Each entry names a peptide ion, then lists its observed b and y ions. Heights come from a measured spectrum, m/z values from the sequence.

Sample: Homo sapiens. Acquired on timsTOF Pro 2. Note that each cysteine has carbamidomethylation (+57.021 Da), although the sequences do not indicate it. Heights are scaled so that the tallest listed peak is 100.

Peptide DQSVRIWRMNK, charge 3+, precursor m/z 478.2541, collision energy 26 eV
331.12:48% = b3
548.30:19% = y4
551.82:49% = y8 2+
586.80:46% = b9 2+
595.33:100% = y9 2+
643.82:55% = b10 2+
659.36:30% = y10 2+
847.46:26% = y6

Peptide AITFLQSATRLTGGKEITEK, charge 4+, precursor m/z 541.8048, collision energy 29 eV
286.18:43% = b3
490.29:30% = y4
702.40:47% = y13 2+
745.91:58% = y14 2+
809.94:48% = y15 2+
861.47:30% = y8
866.48:100% = y16 2+

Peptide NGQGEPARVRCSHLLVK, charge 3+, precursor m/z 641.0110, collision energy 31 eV
656.81:100% = b12 2+
725.34:90% = b13 2+
781.88:81% = b14 2+
811.45:56% = y14 2+
838.43:88% = b15 2+
887.96:46% = b16 2+

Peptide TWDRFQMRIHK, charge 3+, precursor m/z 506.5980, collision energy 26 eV
284.17:33% = y2
480.27:51% = y7 2+
483.22:25% = b7 2+
553.36:24% = y4
558.32:36% = y8 2+
559.26:28% = b4
561.27:47% = b8 2+
615.83:49% = y9 2+
684.40:41% = y5
686.34:100% = b10 2+
708.87:18% = y10 2+
812.46:27% = y6
959.52:11% = y7
1234.61:23% = b9

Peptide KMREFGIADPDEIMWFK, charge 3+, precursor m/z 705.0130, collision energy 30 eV
416.24:32% = b3
431.73:50% = b7 2+
467.25:100% = b8 2+
480.26:28% = y3
524.77:48% = b9 2+
533.26:44% = y8 2+
573.29:39% = b10 2+
590.77:56% = y9 2+
611.30:69% = y4
630.81:64% = b11 2+
695.33:68% = b12 2+
749.38:37% = b6
817.39:27% = b14 2+
853.43:10% = y6
862.46:19% = b7
910.43:55% = b15 2+
933.50:31% = b8
968.45:37% = y7
1048.52:41% = b9
1065.51:44% = y8
1180.53:28% = y9

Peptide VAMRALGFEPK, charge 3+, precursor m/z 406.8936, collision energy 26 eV
244.17:36% = y2
524.78:32% = y9 2+
529.29:37% = b5
560.30:100% = y10 2+
577.30:44% = y5
642.38:33% = b6
690.38:34% = y6
761.42:4% = y7

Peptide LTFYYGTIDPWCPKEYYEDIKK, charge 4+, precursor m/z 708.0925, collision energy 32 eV
362.21:43% = b3
388.29:34% = y3
503.32:33% = y4
525.27:10% = b4
608.32:54% = y9 2+
632.36:28% = y5
656.84:32% = y10 2+
688.33:31% = b5
736.86:28% = y11 2+
745.36:39% = b6
795.42:46% = y6
829.90:46% = y12 2+
846.40:18% = b7
878.42:58% = y13 2+
935.94:76% = y14 2+
936.44:100% = b15 2+
959.49:27% = b8
992.48:48% = y15 2+
1043.00:35% = y16 2+
1071.51:21% = y17 2+
1074.51:27% = b9
1087.53:33% = y8
1153.05:32% = y18 2+
1171.57:29% = b10
1234.58:26% = y19 2+
1312.68:17% = y10

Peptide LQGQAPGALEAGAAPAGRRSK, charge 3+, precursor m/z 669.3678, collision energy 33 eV
242.15:52% = b2
299.17:74% = b3
498.27:89% = b5
521.30:35% = y11 2+
706.39:90% = y15 2+
754.92:82% = y16 2+
790.44:51% = y17 2+
854.47:80% = y18 2+
882.98:100% = y19 2+
970.55:29% = y10
1170.63:6% = y12

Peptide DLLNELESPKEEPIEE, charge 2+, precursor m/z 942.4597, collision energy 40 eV
277.10:100% = y2
456.25:88% = b4
487.24:79% = y4
585.29:86% = b5
698.37:55% = b6
827.41:45% = b7
873.42:65% = y7
914.45:51% = b8
970.47:82% = y8
1057.50:76% = y9
1139.59:30% = b10
1186.55:64% = y10
1268.64:63% = b11
1299.63:58% = y11
1397.68:53% = b12
1428.67:36% = y12
1542.72:32% = y13
1607.82:6% = b14

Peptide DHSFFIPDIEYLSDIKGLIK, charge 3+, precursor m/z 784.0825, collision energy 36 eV
253.09:56% = b2
260.20:29% = y2
336.24:24% = y6 2+
340.13:33% = b3
373.28:35% = y3
422.70:26% = b7 2+
430.30:32% = y4
437.27:26% = y8 2+
480.22:27% = b8 2+
487.19:52% = b4
493.82:28% = y9 2+
536.76:47% = b9 2+
558.40:28% = y5
575.35:21% = y10 2+
601.28:36% = b10 2+
634.26:19% = b5
639.87:30% = y11 2+
671.48:15% = y6
682.81:20% = b11 2+
696.41:47% = y12 2+
747.35:47% = b6
753.92:17% = y13 2+
782.87:18% = b13 2+
786.51:45% = y7
802.45:54% = y14 2+
858.99:22% = y15 2+
873.54:100% = y8
932.53:31% = y16 2+
959.43:39% = b8
986.62:28% = y9
989.48:14% = b17 2+
1006.06:43% = y17 2+
1046.03:21% = b18 2+
1049.58:22% = y18 2+
1072.51:5% = b9
1102.57:19% = b19 2+
1149.69:46% = y10
1201.55:15% = b10
1278.73:8% = y11
1364.62:24% = b11
1506.84:20% = y13
1603.89:2% = y14

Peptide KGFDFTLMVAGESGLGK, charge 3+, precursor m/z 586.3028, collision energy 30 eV
374.24:39% = y4
461.27:37% = y5
595.29:43% = b5
647.34:53% = y7
655.34:100% = y13 2+
696.34:75% = b6
718.37:90% = y8
809.42:72% = b7
817.44:76% = y9
940.46:52% = b8
948.48:58% = y10
1039.53:34% = b9
1061.57:43% = y11